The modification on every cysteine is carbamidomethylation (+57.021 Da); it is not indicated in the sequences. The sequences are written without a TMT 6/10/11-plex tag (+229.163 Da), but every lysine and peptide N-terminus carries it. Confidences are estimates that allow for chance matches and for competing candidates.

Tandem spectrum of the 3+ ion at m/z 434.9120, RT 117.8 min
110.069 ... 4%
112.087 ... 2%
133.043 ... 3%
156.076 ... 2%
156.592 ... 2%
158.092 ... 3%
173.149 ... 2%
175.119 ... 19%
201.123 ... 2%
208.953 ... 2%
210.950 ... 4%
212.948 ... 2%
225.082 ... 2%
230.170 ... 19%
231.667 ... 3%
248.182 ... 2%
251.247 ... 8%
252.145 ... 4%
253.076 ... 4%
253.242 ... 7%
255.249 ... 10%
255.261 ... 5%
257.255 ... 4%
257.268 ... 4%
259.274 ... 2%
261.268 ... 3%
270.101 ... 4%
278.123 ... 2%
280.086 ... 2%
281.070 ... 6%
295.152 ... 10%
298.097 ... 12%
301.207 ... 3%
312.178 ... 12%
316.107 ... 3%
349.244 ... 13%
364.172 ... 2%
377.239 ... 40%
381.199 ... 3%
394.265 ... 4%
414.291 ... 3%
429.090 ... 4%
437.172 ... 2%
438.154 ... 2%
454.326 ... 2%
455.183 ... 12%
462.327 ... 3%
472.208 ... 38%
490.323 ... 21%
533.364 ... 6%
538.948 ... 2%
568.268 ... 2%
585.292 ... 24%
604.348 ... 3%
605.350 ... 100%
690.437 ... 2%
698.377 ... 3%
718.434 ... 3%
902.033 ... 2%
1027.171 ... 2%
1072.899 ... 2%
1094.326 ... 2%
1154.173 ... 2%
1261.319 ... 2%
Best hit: FIDILCHR
Match confidence: 99%
Formula: C56[13C]4H96N15[15N]O14S; Monoisotopic mass: 1301.7117 Da; Precursor error: +1.9 ppm; Bond coverage: 7 of 7; Protein match: Annexin (A0A3Q2CUX3); Protein's organism: Cyprinodon variegatus; Residues whose order the peaks leave open: none
Fragment assignments: b3 at 605.350, b1 at 377.239, y3 at 472.208, y4 at 585.292, b2 at 490.323, cleaved tag at 230.170, y1 at 175.119, a1 at 349.244, y3-17 at 455.183, int(CH) at 298.097, y2 at 312.178, y2-17 at 295.152, imm H at 110.069, int(CH-28) at 270.101, b4 at 718.434, y1-17 at 158.092, a2 at 462.327, imm C(cam) at 133.043, y5 at 698.377, a4 at 690.437, y2^2 at 156.592, y4-17 at 568.268, imm R-17 at 112.087

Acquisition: Taxon: Cyprinodon variegatus. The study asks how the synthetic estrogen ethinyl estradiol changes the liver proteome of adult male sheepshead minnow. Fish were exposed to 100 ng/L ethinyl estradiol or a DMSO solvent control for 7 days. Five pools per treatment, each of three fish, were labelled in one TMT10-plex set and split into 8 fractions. Sample details: run type: fraction series; material: liver; sex: male; TMT mix: 5 ethinyl estradiol 100 ng/L pools and 5 solvent control (DMSO) pools; time: 7 days exposure. Peptides were produced with trypsin as the protease. Tandem mass spectra were obtained on LTQ Orbitrap Elite.